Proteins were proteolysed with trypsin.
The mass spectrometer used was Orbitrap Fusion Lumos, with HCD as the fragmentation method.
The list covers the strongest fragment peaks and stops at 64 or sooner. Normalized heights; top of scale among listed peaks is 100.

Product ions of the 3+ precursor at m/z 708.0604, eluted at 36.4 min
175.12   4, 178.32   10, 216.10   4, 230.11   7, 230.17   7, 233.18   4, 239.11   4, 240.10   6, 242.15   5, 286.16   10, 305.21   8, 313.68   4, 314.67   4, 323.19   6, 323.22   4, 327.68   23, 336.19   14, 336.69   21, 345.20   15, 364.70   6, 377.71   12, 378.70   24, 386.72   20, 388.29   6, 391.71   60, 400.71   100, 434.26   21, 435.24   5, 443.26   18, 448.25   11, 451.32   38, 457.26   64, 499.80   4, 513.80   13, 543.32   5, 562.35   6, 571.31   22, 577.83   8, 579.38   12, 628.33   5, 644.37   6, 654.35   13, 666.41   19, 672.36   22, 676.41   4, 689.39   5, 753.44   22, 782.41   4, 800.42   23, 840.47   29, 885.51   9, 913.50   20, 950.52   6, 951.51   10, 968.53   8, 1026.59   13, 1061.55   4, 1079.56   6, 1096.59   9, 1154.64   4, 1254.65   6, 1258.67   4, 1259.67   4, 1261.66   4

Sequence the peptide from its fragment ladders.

With a charge of 3+, the precursor at m/z 708.0604 amounts to 2121.159 Da as a neutral molecule.

y series, read from the C-terminus, starting from water plus a proton (19.018):
y1 451.32: +432.30 = K(+304.21)
y2 579.38: +128.06 = Q
y3 666.41: +87.03 = S
y4 753.44: +87.03 = S
y5 840.47: +87.03 = S
y6 968.53: +128.06 = Q
y7 1096.59: +128.06 = Q
Final y -> MH+: 1025.58 = residues left unassigned

b ladder, read from the N-terminal end, beginning with a proton (1.007):
b1 434.26: +433.25 = E with the terminal +304.21
b2 571.31: +137.05 = H
b3 672.36: +101.05 = T
b4 800.42: +128.06 = Q
b5 913.50: +113.08 = L/I
b6 1026.59: +113.09 = L/I
b7 1154.64: +128.05 = Q

The matched peptide reads [TMTpro]-EHTQLLQQSSSQK[TMTpro] and has a calculated mass of 2121.168 Da. The ladders do not distinguish L from I.

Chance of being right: 99%
Peaks accounted for:
mz,ion
216.10,int QS
230.11,int TQ
239.11,int HT
242.15,int QL
286.16,b(2)^2+
305.21,tag ion
327.68,b(3)-H2O^2+
336.69,b(3)^2+
391.71,b(4)-H2O^2+
400.71,b(4)^2+
434.26,b(1)
448.25,b(5)-H2O^2+
451.32,y(1)
457.26,b(5)^2+
513.80,b(6)^2+
543.32,a(2)
562.35,y(2)-NH3
571.31,b(2)
577.83,b(7)^2+
579.38,y(2)
644.37,a(3)
654.35,b(3)-H2O
666.41,y(3)
672.36,b(3)
753.44,y(4)
782.41,b(4)-H2O
800.42,b(4)
840.47,y(5)
885.51,a(5)
913.50,b(5)
950.52,y(6)-H2O
951.51,y(6)-NH3
968.53,y(6)
1026.59,b(6)
1079.56,y(7)-NH3
1096.59,y(7)
1154.64,b(7)